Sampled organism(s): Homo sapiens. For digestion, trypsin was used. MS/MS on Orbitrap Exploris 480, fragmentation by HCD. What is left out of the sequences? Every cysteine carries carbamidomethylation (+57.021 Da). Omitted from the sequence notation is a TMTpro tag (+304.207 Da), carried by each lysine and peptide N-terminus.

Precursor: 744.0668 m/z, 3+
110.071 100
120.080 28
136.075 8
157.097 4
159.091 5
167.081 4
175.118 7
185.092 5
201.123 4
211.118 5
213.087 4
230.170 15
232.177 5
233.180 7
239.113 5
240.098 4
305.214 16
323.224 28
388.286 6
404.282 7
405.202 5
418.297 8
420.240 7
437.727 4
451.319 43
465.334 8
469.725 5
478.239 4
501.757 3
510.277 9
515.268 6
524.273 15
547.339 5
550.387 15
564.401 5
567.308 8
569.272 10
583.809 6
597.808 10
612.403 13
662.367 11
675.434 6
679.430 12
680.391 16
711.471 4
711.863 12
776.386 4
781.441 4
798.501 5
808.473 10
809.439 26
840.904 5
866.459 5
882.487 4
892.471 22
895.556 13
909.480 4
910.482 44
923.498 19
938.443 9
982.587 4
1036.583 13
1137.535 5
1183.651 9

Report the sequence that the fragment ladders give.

Precursor record: m/z 744.0668 | charge 3+ | neutral mass 2229.179 Da.

y ions, from the C-terminus, starting at water plus a proton (19.018):
y1 451.319: +432.301 = K(+304.21)
y2 550.387: +99.068 = V
y3 679.430: +129.043 = E
y4 808.473: +129.043 = E
y5 923.498: +115.025 = D
y6 1036.583: +113.085 = L/I
y7 1183.651: +147.068 = F
What is left from the last y ion to MH+: 1046.53 = a gap that this step does not resolve

The b series goes from the N-terminus, and its starting value is a proton (1.007):
b1 420.240: +419.233 = D with the terminal +304.21
b2 567.308: +147.068 = F
b3 680.391: +113.083 = L/I
b4 809.439: +129.048 = E
b5 910.482: +101.043 = T

b 910.482 plus y 1183.651 differs from the neutral mass plus two protons by 137.06 = H

The matched sequence, DFLETHFLDEEVK, has a theoretical mass of 2229.181 Da. The steps do not tell L from I, so the letters chosen there are not shown by the ladders.

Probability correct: 99%
Annotation:
- y1, 451.319
- y2, 550.387
- y3, 679.430
- y4, 808.473
- y5, 923.498
- y6, 1036.583
- y7, 1183.651
- b1, 420.240
- b2, 567.308
- b3, 680.391
- b4, 809.439
- b5, 910.482
- b6++, 524.273
- b7++, 597.808
- b9++, 711.863
- b10++, 776.386
- b11++, 840.904
- y6-NH3++, 510.277
- y7-NH3++, 583.809
- b5-H2O, 892.471
- b6-H2O++, 515.268
- a4, 781.441
- a5, 882.487
- internal TH-CO, 211.118
- internal TH, 239.113
- H immonium, 110.071
- F immonium, 120.080
- intact tag, 305.214